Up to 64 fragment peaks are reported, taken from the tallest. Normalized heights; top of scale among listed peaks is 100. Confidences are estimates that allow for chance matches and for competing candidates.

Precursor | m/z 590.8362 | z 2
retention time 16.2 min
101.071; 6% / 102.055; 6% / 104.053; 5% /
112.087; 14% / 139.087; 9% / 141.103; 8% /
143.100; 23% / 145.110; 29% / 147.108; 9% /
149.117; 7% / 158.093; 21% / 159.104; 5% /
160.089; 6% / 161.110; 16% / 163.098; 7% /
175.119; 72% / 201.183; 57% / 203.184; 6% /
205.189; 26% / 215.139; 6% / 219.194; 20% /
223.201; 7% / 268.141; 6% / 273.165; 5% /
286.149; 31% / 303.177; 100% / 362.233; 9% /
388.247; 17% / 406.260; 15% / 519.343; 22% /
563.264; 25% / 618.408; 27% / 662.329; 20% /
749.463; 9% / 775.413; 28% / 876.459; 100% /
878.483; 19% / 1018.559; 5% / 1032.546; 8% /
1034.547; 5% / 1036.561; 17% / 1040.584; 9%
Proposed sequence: [+304.2054]-TLVMEQR
P(correct): 99%
Mods: an iTRAQ 8-plex tag on the N-terminus; Theoretical neutral mass: 1179.6588 Da; Mass error: -0.8 ppm; Bonds covered: 5 of 6; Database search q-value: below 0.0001; Protein: SLC12A transporter C-terminal domain-containing protein (A0A3Q1EM63); Protein's organism: Acanthochromis polyacanthus; Residues the ladder does not order: M4-E5
Fragment annotation: 303.18 [y2]; 175.12 [y1]; 286.15 [y2-NH3]; 775.41 [y6]; 618.41 [b3]; 563.26 [y4]; 519.34 [b2]; 158.09 [y1-NH3]; 662.33 [y5]; 406.26 [b1]; 112.09 [Imm-R-NH3]; 101.07 [Imm-Q]; 102.06 [Imm-E]; 104.05 [Imm-M]

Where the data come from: The biological source of the sample is Acanthochromis polyacanthus. Sample conditions: material: whole brain; time: juvenile, 5 weeks old; extract: protein, tryptic peptides, SCX fractionated; mixed channels: control and elevated CO2 (short-term, long-term, inter-generational) for sensitive and tolerant parental phenotypes. Proteins were cut into peptides with trypsin. Acquisition instrument: Q Exactive HF.